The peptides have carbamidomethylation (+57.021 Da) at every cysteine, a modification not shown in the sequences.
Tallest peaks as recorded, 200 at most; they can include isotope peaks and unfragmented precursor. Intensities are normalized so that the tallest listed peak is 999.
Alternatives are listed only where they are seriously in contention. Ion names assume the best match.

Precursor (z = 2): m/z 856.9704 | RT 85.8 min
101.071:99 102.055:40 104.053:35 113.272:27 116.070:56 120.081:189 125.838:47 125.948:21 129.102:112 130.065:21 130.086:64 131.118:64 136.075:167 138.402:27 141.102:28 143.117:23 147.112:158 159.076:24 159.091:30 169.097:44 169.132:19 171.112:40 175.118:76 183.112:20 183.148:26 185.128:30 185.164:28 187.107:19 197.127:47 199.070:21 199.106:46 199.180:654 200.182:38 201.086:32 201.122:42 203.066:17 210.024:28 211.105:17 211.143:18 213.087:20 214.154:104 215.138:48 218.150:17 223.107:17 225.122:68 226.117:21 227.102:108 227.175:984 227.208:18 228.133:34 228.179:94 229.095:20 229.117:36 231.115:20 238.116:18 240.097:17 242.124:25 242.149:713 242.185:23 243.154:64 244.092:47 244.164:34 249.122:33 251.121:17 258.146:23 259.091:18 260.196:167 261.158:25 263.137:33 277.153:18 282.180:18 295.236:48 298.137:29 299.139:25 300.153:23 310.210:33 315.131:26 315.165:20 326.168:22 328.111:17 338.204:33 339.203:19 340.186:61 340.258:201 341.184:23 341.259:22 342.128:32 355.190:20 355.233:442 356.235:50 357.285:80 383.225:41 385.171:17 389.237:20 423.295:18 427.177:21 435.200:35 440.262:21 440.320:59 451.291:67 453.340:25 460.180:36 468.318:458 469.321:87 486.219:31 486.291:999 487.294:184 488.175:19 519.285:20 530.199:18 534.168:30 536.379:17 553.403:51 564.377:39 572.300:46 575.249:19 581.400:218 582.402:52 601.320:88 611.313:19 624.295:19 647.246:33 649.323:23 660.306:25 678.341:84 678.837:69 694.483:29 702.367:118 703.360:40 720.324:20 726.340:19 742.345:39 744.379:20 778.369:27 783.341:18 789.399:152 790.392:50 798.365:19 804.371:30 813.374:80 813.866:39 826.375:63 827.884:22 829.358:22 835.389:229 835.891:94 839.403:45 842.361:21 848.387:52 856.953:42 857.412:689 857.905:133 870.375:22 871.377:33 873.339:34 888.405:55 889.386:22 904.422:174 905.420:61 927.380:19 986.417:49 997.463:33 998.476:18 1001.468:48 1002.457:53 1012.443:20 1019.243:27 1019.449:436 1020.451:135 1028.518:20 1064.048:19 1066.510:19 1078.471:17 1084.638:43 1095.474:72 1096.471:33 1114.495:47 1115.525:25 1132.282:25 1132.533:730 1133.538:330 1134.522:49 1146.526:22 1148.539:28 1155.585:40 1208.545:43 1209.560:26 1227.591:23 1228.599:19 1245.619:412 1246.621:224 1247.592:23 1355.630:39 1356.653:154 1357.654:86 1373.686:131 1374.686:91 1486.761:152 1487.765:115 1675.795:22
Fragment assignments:
ion	m/z
y1 +K	147.112
y2 +I	260.196
y3 +E	389.237
y4 +P	486.291
y5 +D	601.320
y6 +T	702.367
y7 +S	789.399
y8 +D	904.422
y9 +D	1019.449
y10 +L	1132.533
y11 +I	1245.619
y12 +Q	1373.686
y13 +I	1486.761
b2 +II	227.175
b3 +I	340.258
b4 +Q	468.318
b5 +I	581.400
b6 +L	694.483
y1-H2O	129.102
y1-NH3	130.086
y2-H2O	242.185
y12-NH3	1356.653
y12-H2O++	678.341
b4-NH3	451.291
b5-NH3	564.377
a2	199.180
a4	440.320
a5	553.403
PE-CO internal	199.106
LD-CO internal	201.122
DS internal	203.066
DP internal	213.087
IQ-CO internal	214.154
PE internal	227.102
LD internal	229.117
IQ internal	242.149
PEI internal	340.186
DPE internal	342.128
IIQ internal	355.233
Q immonium	101.071
E immonium	102.055
a2 13C	200.182
b2 13C	228.179
IQ internal 13C	243.154
b3 13C	341.259
IIQ internal 13C	356.235
b4 13C	469.321
y4 13C	487.294
b5 13C	582.402
y12-H2O++ 13C	678.837
y8 13C	905.420
y9 13C	1020.451
y10 13C	1133.538
y11 13C	1246.621
y12-NH3 13C	1357.654
y12 13C	1374.686
y13 13C	1487.765
Rank 1: IIIQILDDSTDPEIK
Reliability: high, 99%
Modified residues: none | Formula: C76H129N17O27 | Monoisotopic mass: 1711.9244 Da | Matched intensity: 65% | Cleavages seen: 13 of 14 | Measured neutral mass: 1711.926 Da | Order not fixed by the main ion series: none

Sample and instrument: The specimen is from Marchantia polymorpha. Cleaved with trypsin. Peptides were fragmented with HCD and the spectra were recorded on Q Exactive Plus.